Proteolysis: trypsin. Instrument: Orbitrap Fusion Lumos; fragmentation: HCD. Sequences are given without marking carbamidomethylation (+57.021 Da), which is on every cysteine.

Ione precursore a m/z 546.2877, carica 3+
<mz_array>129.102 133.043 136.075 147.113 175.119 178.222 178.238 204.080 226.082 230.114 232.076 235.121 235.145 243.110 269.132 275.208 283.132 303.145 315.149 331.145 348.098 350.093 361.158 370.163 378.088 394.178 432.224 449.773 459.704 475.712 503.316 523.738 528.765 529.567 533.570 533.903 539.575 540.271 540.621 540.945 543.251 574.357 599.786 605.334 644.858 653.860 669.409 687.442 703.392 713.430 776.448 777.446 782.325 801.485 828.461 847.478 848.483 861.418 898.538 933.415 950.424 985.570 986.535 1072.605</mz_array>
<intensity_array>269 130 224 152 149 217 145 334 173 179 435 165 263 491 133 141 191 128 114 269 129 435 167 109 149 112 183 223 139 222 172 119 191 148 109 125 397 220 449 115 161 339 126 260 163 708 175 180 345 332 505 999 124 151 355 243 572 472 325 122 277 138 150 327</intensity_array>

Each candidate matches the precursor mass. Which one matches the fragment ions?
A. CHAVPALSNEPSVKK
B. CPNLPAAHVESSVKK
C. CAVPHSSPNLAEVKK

Option: C; peptide: CAVPHSSPNLAEVKK.

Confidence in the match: 99%
Peak annotations: y1-H2O (129.102), a1 (133.043), y1 (147.113), a2 (204.080), b2 (232.076), int. PH (235.121), y2 (275.208), b5^2+ (283.132), b3 (331.145), b7-H2O^2+ (361.158), b7^2+ (370.163), y8^2+ (449.773), b9^2+ (475.712), y4 (503.316), b10-NH3^2+ (523.738), y5 (574.357), y11^2+ (605.334), y12-H2O^2+ (644.858), y12^2+ (653.860), y6 (687.442), y13^2+ (703.392), y7 (801.485), y8 (898.538), b9 (950.424), y9 (985.570), y10 (1072.605)